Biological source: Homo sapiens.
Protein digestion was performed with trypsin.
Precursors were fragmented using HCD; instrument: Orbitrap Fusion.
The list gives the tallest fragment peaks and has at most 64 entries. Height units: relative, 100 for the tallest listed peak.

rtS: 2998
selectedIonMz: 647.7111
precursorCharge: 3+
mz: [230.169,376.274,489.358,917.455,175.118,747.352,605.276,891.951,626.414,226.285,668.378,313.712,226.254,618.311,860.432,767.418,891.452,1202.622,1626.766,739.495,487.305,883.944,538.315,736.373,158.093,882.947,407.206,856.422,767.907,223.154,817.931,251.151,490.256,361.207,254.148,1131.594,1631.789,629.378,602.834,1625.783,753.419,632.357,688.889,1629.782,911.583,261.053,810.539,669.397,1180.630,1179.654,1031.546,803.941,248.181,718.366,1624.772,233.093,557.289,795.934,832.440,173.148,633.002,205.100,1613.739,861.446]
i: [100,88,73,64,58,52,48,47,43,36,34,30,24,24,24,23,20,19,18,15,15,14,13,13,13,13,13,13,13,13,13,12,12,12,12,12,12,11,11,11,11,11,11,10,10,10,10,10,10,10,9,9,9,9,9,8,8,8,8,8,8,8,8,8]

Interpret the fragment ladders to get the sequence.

Precursor m/z 647.7111, charge 3+, neutral mass 1940.111 Da.

Take water plus a proton (19.018) as the start and read the y series from the C-terminus:
y1 376.274: +357.256 = K(+229.16)
y2 489.358: +113.084 = L/I
y3 626.414: +137.056 = H
y4 739.495: +113.081 = L/I
y5 810.539: +71.044 = A
y6 911.583: +101.044 = T
What remains between the final y ion and the whole peptide (MH+)? 1029.54 = residues not identified by this step

b series, reading in from the N-terminus, initial value a proton (1.007):
b 618.311: +617.304 = residues not identified by this step
b 747.352: +129.041 = E
b 860.432: +113.080 = L/I
b 917.455: +57.023 = G
b 1131.594: +214.139 = possibly L/I + T (order not shown)
b 1202.622: +71.028 = A

Given the precursor mass, the b ion at 917.455 and the y ion at 911.583 break bonds that are 113.09 apart: L/I

From these steps alone: [617.304 Da]ELGLTALHLK(tmt). Leu and Ile weigh the same, so both are written L.

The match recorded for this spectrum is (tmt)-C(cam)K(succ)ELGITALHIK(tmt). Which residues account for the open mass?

(tmt)-C(cam)K(succ) weighs 617.305, for the gap of 617.304.
Calculated mass 1940.117 Da; observed 1940.111 Da.

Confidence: fairly confident, 90%
Identified fragments:
376.274: y1
489.358: y2
626.414: y3
313.712: y3 2+
739.495: y4
810.539: y5
911.583: y6
618.311: b2
747.352: b3
860.432: b4
917.455: b5
1131.594: b7
1202.622: b8
557.289: b7-H2O 2+
718.366: b10-NH3 2+
832.440: a4
230.169: tag ion